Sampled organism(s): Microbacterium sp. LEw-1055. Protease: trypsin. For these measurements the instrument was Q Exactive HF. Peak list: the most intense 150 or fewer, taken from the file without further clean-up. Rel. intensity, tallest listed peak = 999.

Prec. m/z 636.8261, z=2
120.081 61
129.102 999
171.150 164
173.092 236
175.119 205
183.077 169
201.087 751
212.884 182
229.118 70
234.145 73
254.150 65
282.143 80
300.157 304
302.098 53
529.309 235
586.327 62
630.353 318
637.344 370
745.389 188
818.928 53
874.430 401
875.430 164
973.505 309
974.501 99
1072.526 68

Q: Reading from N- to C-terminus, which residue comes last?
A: Residue: arginine (R).

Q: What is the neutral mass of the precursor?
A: Computed: 1271.638 Da. Method: (m/z − 1.00728) × 2.

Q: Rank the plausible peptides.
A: EAVVEDTPGVTR
Chance of being right: 99%
Other contenders: none in contention

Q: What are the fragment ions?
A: 173.092 a2 | 175.119 y1 | 183.077 b2-H2O | 201.087 b2 | 229.118 internal VE | 254.150 internal PGV | 282.143 b3-H2O | 300.157 b3 | 529.309 y5 | 630.353 y6 | 745.389 y7 | 874.430 y8 | 875.430 y8+i | 973.505 y9 | 974.501 y9+i

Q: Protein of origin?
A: GTPase Der (der, A0A4Y3QJM2, Microbacterium testaceum), residues 91 to 102; it is shared, with other genes numbering 1.

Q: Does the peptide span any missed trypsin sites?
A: No missed cleavages.

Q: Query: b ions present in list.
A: b2 and b3.

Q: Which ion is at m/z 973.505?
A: The ion observed at m/z 973.505 is y9. It represents the last 9 residues (VEDTPGVTR), charge 1+.